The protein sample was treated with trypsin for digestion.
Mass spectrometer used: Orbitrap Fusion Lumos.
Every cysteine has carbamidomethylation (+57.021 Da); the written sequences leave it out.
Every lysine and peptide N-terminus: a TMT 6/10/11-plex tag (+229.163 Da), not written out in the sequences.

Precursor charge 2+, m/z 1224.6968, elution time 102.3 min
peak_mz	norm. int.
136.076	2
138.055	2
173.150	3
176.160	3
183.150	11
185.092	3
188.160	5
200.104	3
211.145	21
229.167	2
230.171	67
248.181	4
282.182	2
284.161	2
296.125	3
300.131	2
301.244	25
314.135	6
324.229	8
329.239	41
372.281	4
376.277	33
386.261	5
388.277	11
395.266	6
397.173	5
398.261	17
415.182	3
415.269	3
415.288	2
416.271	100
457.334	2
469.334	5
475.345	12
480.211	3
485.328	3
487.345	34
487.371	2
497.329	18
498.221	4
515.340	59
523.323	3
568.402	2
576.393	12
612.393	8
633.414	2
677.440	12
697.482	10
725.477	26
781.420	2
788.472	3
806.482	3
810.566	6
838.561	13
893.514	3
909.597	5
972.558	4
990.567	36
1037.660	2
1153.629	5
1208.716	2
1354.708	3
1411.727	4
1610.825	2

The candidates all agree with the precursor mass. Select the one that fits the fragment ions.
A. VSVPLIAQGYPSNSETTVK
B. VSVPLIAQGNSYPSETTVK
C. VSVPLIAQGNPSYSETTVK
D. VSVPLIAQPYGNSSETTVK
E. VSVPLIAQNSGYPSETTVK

Option: B; peptide: VSVPLIAQGNSYPSETTVK. Tally of matched b and y ions: 17 for A, 20 for B, 18 for C, 16 for D and 18 for E.

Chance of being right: 99%
Assigned peaks: b_2 416.271; tag ion 230.171; b_3 515.340; b_1 329.239; y_7 990.567; a_3 487.345; y_1 376.277; b_5 725.477; a_1 301.244; PL internal 211.145; b_3-H2O 497.329; b_2-H2O 398.261; b_6 838.561; y_3 576.393; y_4 677.440; y_2 475.345; a_2 388.277; PL-CO internal 183.150; a_5 697.482; PLI internal 324.229; b_4 612.393; a_6 810.566; PSE internal 314.135; PLIA internal 395.266; b_7 909.597; y_8 1153.629; y_7-H2O 972.558; y_11 1411.727; y_6 893.514; AQ internal 200.104; PSE-H2O internal 296.125; y_10 1354.708; PS internal 185.092; y_5-H2O 788.472; PSET internal 415.182; y_5 806.482; PLIAQ internal 523.323; y_13 1610.825; y_2-H2O 457.334; QGN internal 300.131; b_8 1037.660; SVP internal 284.161; imm Y 136.076; b_10 1208.716